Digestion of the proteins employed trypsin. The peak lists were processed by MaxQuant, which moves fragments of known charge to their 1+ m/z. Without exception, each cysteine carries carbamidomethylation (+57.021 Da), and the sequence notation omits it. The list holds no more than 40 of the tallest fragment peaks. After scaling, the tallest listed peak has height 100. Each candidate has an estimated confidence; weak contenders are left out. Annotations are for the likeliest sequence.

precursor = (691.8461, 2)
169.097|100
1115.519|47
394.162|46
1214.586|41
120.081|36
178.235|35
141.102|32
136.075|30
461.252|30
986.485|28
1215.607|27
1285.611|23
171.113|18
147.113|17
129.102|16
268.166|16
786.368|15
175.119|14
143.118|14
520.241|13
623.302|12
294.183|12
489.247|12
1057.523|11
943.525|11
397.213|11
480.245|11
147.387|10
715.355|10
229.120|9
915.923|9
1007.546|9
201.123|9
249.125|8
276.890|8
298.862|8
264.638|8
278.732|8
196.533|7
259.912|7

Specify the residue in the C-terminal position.
Residue: lysine (K).

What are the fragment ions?
147.113 (y1 +K), 294.183 (y2 +F), 623.302 (y5 +EAE), 786.368 (y6 +Y), 986.485 (y8 +TV), 1115.519 (y9 +E), 1214.586 (y10 +V), 1285.611 (y11 +A), 169.097 (b2 +PA), 268.166 (b3 +V), 397.213 (b4 +E), 129.102 (y1-H2O), 480.245 (b5-H2O), 141.102 (a2), 143.118 (int. AV-CO), 171.113 (int. AV), 201.123 (int. TV), 229.120 (int. VE), 120.081 (F immonium), 136.075 (Y immonium)

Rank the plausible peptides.
PAVETVYEAEFK - 0.99

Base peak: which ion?
The ion b2 gives the peak at m/z 169.097; it corresponds to the first 2 residues (PA), charge 1+.